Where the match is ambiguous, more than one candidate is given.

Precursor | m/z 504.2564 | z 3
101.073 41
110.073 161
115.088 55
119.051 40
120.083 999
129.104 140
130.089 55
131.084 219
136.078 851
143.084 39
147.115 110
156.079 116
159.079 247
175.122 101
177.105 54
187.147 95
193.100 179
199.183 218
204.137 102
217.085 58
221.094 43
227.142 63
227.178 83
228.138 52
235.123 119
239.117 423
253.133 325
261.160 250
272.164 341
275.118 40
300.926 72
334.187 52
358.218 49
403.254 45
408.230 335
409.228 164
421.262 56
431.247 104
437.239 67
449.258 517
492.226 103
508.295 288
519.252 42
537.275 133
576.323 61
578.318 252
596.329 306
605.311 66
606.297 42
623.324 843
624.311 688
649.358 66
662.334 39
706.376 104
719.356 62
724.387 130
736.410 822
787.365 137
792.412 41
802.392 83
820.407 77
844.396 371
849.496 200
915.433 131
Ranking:
* HTPIFAGYSEFGGK | 0.99
Mods: none | Share of listed intensity explained: 57% | Bonds covered: 11 of 13 | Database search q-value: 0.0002
Annotation: 120.083 -> immonium F | 136.078 -> immonium Y | 624.311 -> y6+ | 449.258 -> b4+ | 239.117 -> b2+ | 844.396 -> y8+ | 408.230 -> y4+ | 596.329 -> b5+ | 578.318 -> b5-H2O+ | 261.160 -> y3+ | 131.084 -> y3++ | 193.100 -> internal GY-CO | 110.073 -> immonium H | 129.104 -> y1-H2O+ | 537.275 -> y5+ | 915.433 -> y9+ | 724.387 -> b7+ | 147.115 -> y1+ | 431.247 -> b4-H2O+ | 706.376 -> b7-H2O+ | 204.137 -> y2+ | 649.358 -> b6-H2O+ | 217.085 -> internal SE | 421.262 -> a4+ | 130.089 -> y1-NH3+ | 334.187 -> b6++ | 358.218 -> internal PIF | 221.094 -> internal GY | 606.297 -> y6-H2O+
Probably co-isolated: SAIIDVYAR [z=2] - 159.079 -> b2+ | 175.122 -> y1+ | 272.164 -> b3+ | 409.228 -> y3+ | 508.295 -> y4+ | 623.324 -> y5+ | 736.410 -> y6+ | 849.496 -> y7+

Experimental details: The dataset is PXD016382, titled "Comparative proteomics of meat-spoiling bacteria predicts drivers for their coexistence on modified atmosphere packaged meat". The sample: material: bacterial cells; medium: meat simulation medium; time: exponential growth phase. Protein cleavage by trypsin. The spectra come from Q Exactive HF-X, and fragmentation was by HCD.